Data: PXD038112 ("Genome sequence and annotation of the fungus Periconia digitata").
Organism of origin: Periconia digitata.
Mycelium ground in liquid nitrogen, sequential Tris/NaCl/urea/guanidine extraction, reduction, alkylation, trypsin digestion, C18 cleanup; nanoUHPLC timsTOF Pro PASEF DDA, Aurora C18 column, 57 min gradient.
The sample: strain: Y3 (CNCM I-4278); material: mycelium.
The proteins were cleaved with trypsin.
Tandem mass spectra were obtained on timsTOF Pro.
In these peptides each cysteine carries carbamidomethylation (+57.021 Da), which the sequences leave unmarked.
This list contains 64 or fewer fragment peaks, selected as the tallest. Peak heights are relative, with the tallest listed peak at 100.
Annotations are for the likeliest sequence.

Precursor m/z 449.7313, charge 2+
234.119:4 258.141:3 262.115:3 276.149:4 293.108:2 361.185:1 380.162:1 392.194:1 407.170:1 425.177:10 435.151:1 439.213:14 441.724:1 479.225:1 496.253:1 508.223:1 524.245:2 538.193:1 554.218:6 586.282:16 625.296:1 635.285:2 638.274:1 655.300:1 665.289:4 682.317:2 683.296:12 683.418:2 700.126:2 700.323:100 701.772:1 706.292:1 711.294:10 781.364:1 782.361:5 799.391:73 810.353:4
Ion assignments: {"y(2)-H2O": 258.141, "VNF internal": 361.185, "y(3)": 439.213, "y(4)": 586.282, "y(5)-H2O": 682.317, "y(5)-NH3": 683.296, "y(5)": 700.323, "y(6)-NH3": 782.361, "y(6)": 799.391}
Possible identities:
  VVNFYEK, probability 99%
Molecular formula: C43H63N9O12 | Calculated mass: 897.4596 Da | Mass error: -12.9 ppm | Protein: Mitochondrial F1F0 ATP synthase subunit F (PDIGIT_LOCUS5569, A0A9W4UBD1) | Position in protein: 30-36